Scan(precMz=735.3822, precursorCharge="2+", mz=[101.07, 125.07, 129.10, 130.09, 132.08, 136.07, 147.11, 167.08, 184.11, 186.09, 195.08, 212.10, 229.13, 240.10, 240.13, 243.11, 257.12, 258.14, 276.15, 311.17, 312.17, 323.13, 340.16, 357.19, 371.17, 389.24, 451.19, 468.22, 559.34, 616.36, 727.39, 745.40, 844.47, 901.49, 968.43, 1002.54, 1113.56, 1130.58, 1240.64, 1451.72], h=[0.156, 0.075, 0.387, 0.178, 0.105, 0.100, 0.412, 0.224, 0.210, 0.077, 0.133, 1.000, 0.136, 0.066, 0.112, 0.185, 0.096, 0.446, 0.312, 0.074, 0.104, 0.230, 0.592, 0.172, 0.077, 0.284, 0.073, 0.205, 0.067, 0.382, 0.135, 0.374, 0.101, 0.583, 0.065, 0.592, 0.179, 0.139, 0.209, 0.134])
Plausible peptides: {"PNQQTGVEGGIIEK": "99%"}
Precursor mass error: -1.6 ppm
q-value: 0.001
Neutral mass: 1468.750 Da
Residues the ladder does not order: P1-N2
Peaks accounted for:
101.07 → imm. Q
129.10 → y1-18
130.09 → y1-17
147.11 → y1
184.11 → a2
195.08 → b2-17
212.10 → b2
229.13 → internal QQ-28
243.11 → internal NQ
257.12 → internal QQ
258.14 → y2-18
276.15 → y2
312.17 → a3
323.13 → b3-17
340.16 → b3
371.17 → internal NQQ
389.24 → y3
451.19 → b4-17
468.22 → b4
559.34 → y5
616.36 → y6
727.39 → y7-18
745.40 → y7
844.47 → y8
901.49 → y9
968.43 → b10
1002.54 → y10
1113.56 → y11-17
1130.58 → y11
1240.64 → y12-18

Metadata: The digestion used trypsin. Spectrometer: Q Exactive. These are deconvoluted peaks, so an ion of higher charge, the precursor included, can appear at its 1+ m/z.